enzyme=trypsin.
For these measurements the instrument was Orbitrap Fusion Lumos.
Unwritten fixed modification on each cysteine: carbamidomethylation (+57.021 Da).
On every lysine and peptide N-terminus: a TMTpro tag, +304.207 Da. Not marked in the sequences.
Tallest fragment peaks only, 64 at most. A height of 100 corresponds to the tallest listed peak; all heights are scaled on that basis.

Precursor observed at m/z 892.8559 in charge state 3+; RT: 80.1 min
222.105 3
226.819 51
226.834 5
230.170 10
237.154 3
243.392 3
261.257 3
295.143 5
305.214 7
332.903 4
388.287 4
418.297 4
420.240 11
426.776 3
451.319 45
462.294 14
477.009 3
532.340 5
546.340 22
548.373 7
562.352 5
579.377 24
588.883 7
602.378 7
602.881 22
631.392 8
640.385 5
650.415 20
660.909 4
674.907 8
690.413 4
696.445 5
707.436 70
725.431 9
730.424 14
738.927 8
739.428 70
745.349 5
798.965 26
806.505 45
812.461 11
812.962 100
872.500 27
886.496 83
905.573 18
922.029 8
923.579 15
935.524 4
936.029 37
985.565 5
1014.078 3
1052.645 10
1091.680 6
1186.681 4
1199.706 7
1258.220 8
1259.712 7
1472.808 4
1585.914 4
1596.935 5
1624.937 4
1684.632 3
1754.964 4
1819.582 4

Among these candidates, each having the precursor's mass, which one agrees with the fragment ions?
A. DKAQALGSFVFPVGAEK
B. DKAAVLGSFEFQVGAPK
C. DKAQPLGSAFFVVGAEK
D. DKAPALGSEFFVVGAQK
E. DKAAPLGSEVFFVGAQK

D
b and y ions matched: 7 for A, 6 for B, 9 for C, 23 for D and 21 for E.

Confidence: high
Ion assignments: 451.32 = y1; 579.38 = y2; 650.42 = y3; 707.44 = y4; 806.51 = y5; 905.57 = y6; 1052.65 = y7; 1199.71 = y8; 1472.81 = y11; 420.24 = b1; 426.78 = b2²⁺; 923.58 = b3; 462.29 = b3²⁺; 546.34 = b5²⁺; 602.88 = b6²⁺; 631.39 = b7²⁺; 674.91 = b8²⁺; 739.43 = b9²⁺; 812.96 = b10²⁺; 886.50 = b11²⁺; 936.03 = b12²⁺; 985.57 = b13²⁺; 1014.08 = b14²⁺; 562.35 = y2-NH3; 690.41 = y4-NH3; 730.42 = b9-H2O²⁺; 1754.96 = b11-NH3; 295.14 = FF internal; 305.21 = tag ion